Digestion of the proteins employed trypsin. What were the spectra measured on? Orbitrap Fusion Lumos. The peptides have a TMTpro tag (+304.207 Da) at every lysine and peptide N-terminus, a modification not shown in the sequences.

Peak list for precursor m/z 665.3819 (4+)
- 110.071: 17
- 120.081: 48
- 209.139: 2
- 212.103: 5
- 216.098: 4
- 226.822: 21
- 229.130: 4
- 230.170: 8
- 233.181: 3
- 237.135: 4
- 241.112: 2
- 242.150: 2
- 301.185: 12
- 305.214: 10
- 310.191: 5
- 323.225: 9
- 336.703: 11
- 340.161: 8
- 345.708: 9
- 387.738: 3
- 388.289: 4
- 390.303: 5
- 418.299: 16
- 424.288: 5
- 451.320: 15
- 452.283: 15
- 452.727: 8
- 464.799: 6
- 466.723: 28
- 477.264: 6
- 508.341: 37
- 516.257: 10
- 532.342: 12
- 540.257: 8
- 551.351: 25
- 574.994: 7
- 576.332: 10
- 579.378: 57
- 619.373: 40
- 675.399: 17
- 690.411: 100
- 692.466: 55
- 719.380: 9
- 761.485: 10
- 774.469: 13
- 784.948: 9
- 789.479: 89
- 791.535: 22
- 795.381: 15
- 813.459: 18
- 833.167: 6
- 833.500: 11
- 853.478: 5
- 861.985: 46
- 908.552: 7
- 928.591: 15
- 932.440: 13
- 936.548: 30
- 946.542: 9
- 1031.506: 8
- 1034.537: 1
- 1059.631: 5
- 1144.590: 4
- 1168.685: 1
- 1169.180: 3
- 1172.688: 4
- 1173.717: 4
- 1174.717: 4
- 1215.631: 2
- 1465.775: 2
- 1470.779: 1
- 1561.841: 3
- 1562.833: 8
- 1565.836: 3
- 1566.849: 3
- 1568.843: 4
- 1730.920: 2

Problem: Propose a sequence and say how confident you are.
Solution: {"LNSAVFPGGQGGPLMHVIAGK": 0.99}

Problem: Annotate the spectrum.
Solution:
- 690.411: b4
- 789.479: b5
- 579.378: y3
- 692.466: y4
- 120.081: imm(F)
- 861.985: y15²⁺
- 619.373: b3
- 508.341: y2
- 936.548: b6
- 791.535: y5
- 813.459: y14²⁺
- 110.071: imm(H)
- 418.299: b1
- 928.591: y6
- 451.320: y1
- 532.342: b2
- 305.214: whole tag
- 761.485: a5
- 784.948: y13²⁺
- 340.161: internal-PGGQ
- 574.994: y15³⁺
- 908.552: a6
- 464.799: y6²⁺
- 1059.631: y7
- 212.103: internal-PGG
- 390.303: a1
- 853.478: y15-NH3²⁺
- 237.135: internal-HV
- 209.139: internal-HV-CO
- 242.150: internal-IAG
- 1730.920: b15

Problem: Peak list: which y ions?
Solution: y1, y2, y3, y4, y5, y6, y7, y13, y14 and y15.

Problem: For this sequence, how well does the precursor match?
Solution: A theoretical m/z of 665.3816 puts the error at +0.5 ppm.